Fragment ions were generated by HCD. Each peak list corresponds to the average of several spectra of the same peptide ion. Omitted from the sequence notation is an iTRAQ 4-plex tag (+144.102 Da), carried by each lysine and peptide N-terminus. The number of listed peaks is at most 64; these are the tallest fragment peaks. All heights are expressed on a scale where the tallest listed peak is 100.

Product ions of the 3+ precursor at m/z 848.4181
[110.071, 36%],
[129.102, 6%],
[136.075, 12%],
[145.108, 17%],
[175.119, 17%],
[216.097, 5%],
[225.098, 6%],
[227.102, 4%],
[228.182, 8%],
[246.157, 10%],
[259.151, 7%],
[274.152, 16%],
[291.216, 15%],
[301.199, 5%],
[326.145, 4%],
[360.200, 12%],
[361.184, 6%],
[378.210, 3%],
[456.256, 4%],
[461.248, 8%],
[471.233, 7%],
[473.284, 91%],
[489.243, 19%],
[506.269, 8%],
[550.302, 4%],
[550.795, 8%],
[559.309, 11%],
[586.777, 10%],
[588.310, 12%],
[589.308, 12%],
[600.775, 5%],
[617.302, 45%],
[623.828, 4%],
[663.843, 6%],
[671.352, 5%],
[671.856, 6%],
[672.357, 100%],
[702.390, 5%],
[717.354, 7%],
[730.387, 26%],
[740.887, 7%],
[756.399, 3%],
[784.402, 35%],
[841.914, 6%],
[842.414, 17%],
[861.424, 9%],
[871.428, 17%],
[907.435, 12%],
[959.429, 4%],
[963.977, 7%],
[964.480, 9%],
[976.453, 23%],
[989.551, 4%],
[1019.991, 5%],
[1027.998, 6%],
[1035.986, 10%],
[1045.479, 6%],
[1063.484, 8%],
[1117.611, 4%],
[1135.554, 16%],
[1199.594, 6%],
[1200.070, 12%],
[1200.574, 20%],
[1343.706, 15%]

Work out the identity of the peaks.
ion	m/z
y10²⁺	672.357
y4	473.284
b4	617.302
immonium H	110.071
y12²⁺	784.402
b5	730.387
b7	976.453
b3	489.243
intact tag	145.108
y1	175.119
precursor-H2O³⁺	842.414
int. PEQKED	871.428
b1	274.152
y18²⁺	1135.554
y10	1343.706
a4	589.308
y5	588.310
y14²⁺	907.435
y3	360.200
y8²⁺	559.309
a1	246.157
b15²⁺	1035.986
y15²⁺ 13C	964.480
b6	861.424
b8	1063.484
y8-NH3²⁺	550.795
a3	461.248
y11²⁺	740.887
y6	717.354
y15²⁺	963.977
b3-H2O	471.233
b8-H2O	1045.479
int. SH	225.098
b2	361.184
y16²⁺	1027.998
y13²⁺	841.914
y10-NH3²⁺	663.843
b9²⁺	600.775
a5	702.390
int. SQ	216.097
y7	989.551
y8	1117.611
int. PE	227.102
b7-NH3	959.429
y9²⁺	623.828
y4-NH3	456.256
y8-H2O²⁺	550.302
int. PEQKE	756.399

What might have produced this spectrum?
ESQQLMDSHPEQKEDIGQR (99%)

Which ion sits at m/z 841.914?
The annotation at m/z 841.914 is y13²⁺, which stands for the last 13 residues (DSHPEQKEDIGQR), charge 2+.

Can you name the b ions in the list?
b1, b2, b3, b4, b5, b6, b7, b8, b9 and b15.

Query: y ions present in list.
y1, y3, y4, y5, y6, y7, y8, y9, y10, y11, y12, y13, y14, y15, y16 and y18.